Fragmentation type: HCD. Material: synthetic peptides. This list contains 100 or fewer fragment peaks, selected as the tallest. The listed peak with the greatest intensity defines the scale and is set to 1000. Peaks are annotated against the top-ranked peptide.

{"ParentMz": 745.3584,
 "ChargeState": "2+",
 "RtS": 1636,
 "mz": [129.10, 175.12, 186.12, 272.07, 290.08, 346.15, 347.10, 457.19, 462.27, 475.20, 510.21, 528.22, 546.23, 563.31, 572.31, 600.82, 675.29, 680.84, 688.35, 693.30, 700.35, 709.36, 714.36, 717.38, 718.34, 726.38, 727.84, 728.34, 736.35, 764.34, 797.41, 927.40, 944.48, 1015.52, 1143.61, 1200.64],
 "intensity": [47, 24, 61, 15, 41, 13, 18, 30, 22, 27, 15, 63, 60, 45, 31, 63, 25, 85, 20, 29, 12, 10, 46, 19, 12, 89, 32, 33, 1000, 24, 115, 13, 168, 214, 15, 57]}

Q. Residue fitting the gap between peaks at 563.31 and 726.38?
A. That is a gap of 163.07, so it matches tyrosine (Y) (residue mass 163.06).

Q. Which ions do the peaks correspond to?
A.
y1 175.12
GK internal 186.12
b2-H2O 272.07
b2 290.08
C(+57.02)GK internal 346.15
b3 347.10
b4-H2O 457.19
y4 462.27
b4 475.20
b5-H2O 528.22
b5 546.23
y5 563.31
y10++ 572.31
y11++ 600.82
b6-H2O 675.29
y12++ 680.84
b6 693.30
y6-NH3 709.36
y6 726.38
p-H2O++ 736.35
b7 764.34
y7 797.41
b8 927.40
y8 944.48
y9 1015.52
y10 1143.61
y11 1200.64

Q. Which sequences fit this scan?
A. EC(+57.02)GKAFAYTSSLR
Probability: 99%
Alternative assignments: -

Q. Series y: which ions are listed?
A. y1, y4, y5, y6, y7, y8, y9, y10, y11 and y12.

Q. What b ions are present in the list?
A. b2, b3, b4, b5, b6, b7 and b8.

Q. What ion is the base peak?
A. m/z 736.35 represents p-H2O++, namely the whole peptide after loss of water.

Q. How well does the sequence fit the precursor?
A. The calculated m/z equals 745.3588; accordingly, the error equals -0.6 ppm.